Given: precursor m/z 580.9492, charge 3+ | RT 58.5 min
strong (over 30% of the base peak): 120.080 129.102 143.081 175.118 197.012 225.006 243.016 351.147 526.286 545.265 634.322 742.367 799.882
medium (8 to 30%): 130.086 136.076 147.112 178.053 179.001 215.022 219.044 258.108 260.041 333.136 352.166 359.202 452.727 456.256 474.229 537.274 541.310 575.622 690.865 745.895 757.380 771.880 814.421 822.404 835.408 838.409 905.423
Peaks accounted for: y1 +R at 175.118 | y3 +PS at 359.202 | y4 +P at 456.256 | y9^2+ at 526.286 | y11^2+ +SE at 634.322 | y12^2+ +I at 690.865 | y13^2+ +C at 742.367 | y14^2+ +D at 799.882 | y15^2+ +A at 835.408 | b2 +AA at 143.081 | b3 +D at 258.108 | y7-17 at 838.409
Rank 1: AADCISEPVNREPPSR
Confidence: 99%
Modifications: none
Chemical formula: C71H117N23O26S
Source protein: Glycerol-3-phosphate dehydrogenase, mitochondrial (GPD2, P43304)
Species: Homo sapiens

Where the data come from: Species listed for the study: Homo sapiens and Mus musculus. Cleavage enzyme: trypsin. Source instrument: Q Exactive.